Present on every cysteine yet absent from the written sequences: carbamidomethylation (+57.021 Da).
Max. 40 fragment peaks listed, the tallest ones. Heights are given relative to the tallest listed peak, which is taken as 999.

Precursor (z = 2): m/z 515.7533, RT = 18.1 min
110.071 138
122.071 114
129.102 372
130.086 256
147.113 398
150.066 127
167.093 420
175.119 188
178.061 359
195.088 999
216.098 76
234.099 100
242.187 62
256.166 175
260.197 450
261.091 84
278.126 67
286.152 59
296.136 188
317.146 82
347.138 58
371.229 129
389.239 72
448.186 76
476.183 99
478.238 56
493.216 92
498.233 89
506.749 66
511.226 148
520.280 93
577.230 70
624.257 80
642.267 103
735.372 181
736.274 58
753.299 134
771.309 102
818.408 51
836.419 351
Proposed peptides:
  GHTSQMELK (confidence 0.99)
Modified residues: none; Formula: C42H71N13O15S; Backbone bonds with an ion: 6 of 8; Protein: Microtubule cross-linking factor 2 (MTCL2, O94964); Organism: Homo sapiens; Observed mass: 1029.492 Da; Residues the ladder does not order: G1-H2, S4-Q5
Peaks accounted for:
ion	m/z
immonium H	110.071
y1-H2O+	129.102
y1-NH3+	130.086
y1+	147.113
a2+	167.093
b2+	195.088
internal-SQ	216.098
y2-H2O+	242.187
y2+	260.197
internal-ME	261.091
b3-H2O+	278.126
b3+	296.136
internal-TSQ	317.146
internal-SQM	347.138
y3-H2O+	371.229
y3+	389.239
internal-TSQM	448.186
internal-SQME	476.183
y8-H2O++	478.238
b5-H2O+	493.216
p-H2O++	506.749
b5+	511.226
y4+	520.280
b6-H2O+	624.257
b6+	642.267
y6+	735.372
b7-H2O+	753.299
b7+	771.309
y7-H2O+	818.408
y7+	836.419

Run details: This sample is of Homo sapiens origin. Sample conditions: clinical group: histologically normal; time: adult; material: testis; extract: basic reversed-phase peptide fractionation; method: basic reversed-phase fractionation, LTQ Orbitrap Elite; fraction: 22. The proteins had been digested by trypsin. The experiment used HCD for fragmentation.